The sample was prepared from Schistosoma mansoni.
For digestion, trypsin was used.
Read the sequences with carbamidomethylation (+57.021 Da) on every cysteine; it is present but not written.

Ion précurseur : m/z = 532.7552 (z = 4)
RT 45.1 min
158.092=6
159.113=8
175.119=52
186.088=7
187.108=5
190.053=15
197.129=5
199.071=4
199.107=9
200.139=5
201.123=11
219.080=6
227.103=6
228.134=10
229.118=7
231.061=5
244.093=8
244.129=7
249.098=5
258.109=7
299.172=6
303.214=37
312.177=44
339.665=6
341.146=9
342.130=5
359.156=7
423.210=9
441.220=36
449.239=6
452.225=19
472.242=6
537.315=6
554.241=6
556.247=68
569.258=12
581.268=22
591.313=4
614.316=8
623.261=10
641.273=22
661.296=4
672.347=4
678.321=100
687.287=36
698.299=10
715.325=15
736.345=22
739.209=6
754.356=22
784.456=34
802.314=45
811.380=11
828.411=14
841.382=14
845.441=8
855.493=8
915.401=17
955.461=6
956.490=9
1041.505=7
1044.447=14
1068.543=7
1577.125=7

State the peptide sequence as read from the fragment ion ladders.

Converting the precursor at m/z 532.7552 (4+) to neutral mass gives 2126.992 Da.

y fragments, read from the C-terminus, starting with one water and one proton (19.018):
y1 175.119: +156.101 = R
y2 312.177: +137.058 = H
y3 441.220: +129.043 = E
y4 556.247: +115.027 = D
y5 687.287: +131.040 = M
y6 802.314: +115.027 = D
y7 915.401: +113.087 = L/I
y8 1044.447: +129.046 = E
From the last y ion to the whole peptide (MH+): 1083.55 = a gap (residues unknown)

b-ion series, N-terminus onward, starting at 1.007 (a proton):
b2 244.129: +243.122 = a gap (could be D + K, or R + S, in either order)
b3 359.156: +115.027 = D
b4 472.242: +113.086 = L/I
b6 715.325: +243.083 = a gap (could be D + Q, or E + N, or G + W, in either order)
b7 828.411: +113.086 = L/I

b 828.411 plus y 1044.447 differs from the neutral mass plus two protons by 256.15 = a gap (could be K + Q, in either order)

Result: [gap 243.122]DL[gap 243.083]L[gap 256.15]ELDMDEHR, incomplete where a mass is shown. Each L may be isoleucine.

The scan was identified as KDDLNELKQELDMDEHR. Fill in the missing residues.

The gap of 243.122 is KD, calculated 243.122.
The gap of 243.083 is NE, calculated 243.086.
The gap of 256.15 is KQ, calculated 256.154.
Calculated mass 2126.990 Da; observed 2126.992 Da.

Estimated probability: 0.99
Interpreted peaks:
556.247 y4
175.119 y1
802.314 y6
312.177 y2
441.220 y3
687.287 y5
915.401 y7
715.325 b6
828.411 b7
1044.447 y8
569.258 b5-NH3
811.380 b7-NH3
201.123 int(DL-CO)
228.134 int(LN)
698.299 b6-NH3
423.210 y3-H2O
341.146 b3-H2O
244.093 int(NE)
229.118 int(DL)
244.129 b2
359.156 b3
258.109 int(QE)
186.088 y4(3+)
472.242 b4
158.092 y1-NH3
227.103 b2-NH3
342.130 b3-NH3
231.061 int(DD)
200.139 int(LN-CO)